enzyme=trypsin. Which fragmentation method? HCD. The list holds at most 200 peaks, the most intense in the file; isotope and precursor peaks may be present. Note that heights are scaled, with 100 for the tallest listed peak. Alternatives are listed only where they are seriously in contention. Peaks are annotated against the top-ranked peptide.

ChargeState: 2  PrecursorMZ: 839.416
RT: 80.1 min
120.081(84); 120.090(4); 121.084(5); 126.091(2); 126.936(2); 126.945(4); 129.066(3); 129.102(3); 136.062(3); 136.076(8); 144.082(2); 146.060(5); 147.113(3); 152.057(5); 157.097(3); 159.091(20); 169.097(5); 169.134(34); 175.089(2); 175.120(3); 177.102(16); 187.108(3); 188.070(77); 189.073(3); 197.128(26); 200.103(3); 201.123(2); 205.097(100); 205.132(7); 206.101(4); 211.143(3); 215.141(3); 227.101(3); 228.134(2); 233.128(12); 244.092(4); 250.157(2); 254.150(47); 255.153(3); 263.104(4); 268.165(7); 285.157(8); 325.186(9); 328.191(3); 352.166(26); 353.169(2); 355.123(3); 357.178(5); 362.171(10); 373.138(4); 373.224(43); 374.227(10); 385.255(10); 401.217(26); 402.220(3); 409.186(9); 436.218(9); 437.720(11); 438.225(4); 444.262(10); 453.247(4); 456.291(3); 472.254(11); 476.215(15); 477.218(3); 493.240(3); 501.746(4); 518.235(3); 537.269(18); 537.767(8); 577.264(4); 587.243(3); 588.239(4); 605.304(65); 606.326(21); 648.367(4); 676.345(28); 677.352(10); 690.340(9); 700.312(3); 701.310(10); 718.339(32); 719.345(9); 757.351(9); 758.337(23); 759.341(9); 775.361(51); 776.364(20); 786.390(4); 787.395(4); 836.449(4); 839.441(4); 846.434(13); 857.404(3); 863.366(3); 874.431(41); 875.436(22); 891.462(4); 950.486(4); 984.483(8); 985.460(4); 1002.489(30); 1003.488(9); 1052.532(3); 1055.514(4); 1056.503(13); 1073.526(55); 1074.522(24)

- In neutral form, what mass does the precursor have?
  Neutral mass: 1676.817 Da; formula: (m/z − 1.00728) × 2.

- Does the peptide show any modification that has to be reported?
  No, nothing to report.

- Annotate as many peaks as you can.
  205.097 = y(1); 352.166 = y(2); 409.186 = y(3); 605.304 = y(5); 676.345 = y(6); 476.215 = b(4); 718.339 = b(6); 775.361 = b(7); 874.431 = b(8); 1002.489 = b(9); 1073.526 = b(10); 587.243 = b(5)-18; 701.310 = b(6)-17; 757.351 = b(7)-18; 758.337 = b(7)-17; 857.404 = b(8)-17; 984.483 = b(9)-18; 985.460 = b(9)-17; 1055.514 = b(10)-18; 1056.503 = b(10)-17; 690.340 = a(6); 846.434 = a(8); 129.102 = int(GV-28); 157.097 = int(GV); 169.097 = int(AP); 169.134 = int(PV-28); 197.128 = int(PV); 200.103 = int(QA); 228.134 = int(VQ); 254.150 = int(PVG); 268.165 = int(APV); 285.157 = int(GVQ); 325.186 = int(APVG); 401.217 = int(PVGF); 120.081 = immonium F; 159.091 = immonium W; 121.084 = immonium F iso1; 206.101 = y(1) iso1; 255.153 = int(PVG) iso1; 353.169 = y(2) iso1; 402.220 = int(PVGF) iso1; 477.218 = b(4) iso1; 677.352 = y(6) iso1; 719.345 = b(6) iso1; 759.341 = b(7)-17 iso1; 776.364 = b(7) iso1; 875.436 = b(8) iso1; 1003.488 = b(9) iso1; 1074.522 = b(10) iso1

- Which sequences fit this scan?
  AFEQELGVQAPVGFW 99%

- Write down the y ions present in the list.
  y1, y2, y3, y5 and y6.

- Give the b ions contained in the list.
  b4, b6, b7, b8, b9 and b10.

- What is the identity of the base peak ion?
  The peak at m/z 205.097 is assigned to y(1), which represents the last residue (W), charge 1+.